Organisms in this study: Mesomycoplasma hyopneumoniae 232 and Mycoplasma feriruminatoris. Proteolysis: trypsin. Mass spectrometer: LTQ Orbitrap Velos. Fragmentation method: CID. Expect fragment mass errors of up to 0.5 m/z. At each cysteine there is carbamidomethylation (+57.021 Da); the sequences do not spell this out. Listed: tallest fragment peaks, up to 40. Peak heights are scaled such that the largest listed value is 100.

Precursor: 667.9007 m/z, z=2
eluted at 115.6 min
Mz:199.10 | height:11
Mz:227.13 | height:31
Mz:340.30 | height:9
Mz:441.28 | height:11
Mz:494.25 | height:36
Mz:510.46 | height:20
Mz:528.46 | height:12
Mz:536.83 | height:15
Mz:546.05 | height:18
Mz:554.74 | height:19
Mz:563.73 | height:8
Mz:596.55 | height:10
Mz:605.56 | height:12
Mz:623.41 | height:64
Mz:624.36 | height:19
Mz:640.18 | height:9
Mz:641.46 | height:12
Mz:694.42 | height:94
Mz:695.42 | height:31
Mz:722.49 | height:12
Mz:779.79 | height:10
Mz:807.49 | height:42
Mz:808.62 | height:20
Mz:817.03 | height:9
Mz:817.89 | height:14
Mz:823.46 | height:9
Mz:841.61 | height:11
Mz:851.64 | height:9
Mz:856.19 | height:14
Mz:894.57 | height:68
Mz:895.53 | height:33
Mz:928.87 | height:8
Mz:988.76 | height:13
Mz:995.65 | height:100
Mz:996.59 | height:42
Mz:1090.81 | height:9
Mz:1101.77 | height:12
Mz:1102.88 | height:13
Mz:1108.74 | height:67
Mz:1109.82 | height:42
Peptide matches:
* LLITSLAEFLSK, 99%
Elemental formula: C63H107N13O18 | Matched intensity: 83% | Bonds covered: 9 of 11 | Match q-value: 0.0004 | Source protein: ribose-phosphate diphosphokinase (prsA, Q5ZZN2) | Species: Mesomycoplasma hyopneumoniae
Matched peaks: 199.10 a(2); 227.13 b(2); 340.30 b(3); 441.28 b(4); 494.25 y(4); 510.46 b(5)-H2O; 528.46 b(5); 546.05 y(10)-H2O 2+; 623.41 y(5); 624.36 y(5) iso1; 641.46 b(6); 694.42 y(6); 695.42 y(6) iso1; 807.49 y(7); 808.62 y(7) iso1; 823.46 b(8)-H2O; 841.61 b(8); 894.57 y(8); 895.53 y(8) iso1; 988.76 b(9); 995.65 y(9); 996.59 y(9) iso1; 1101.77 b(10); 1108.74 y(10); 1109.82 y(10) iso1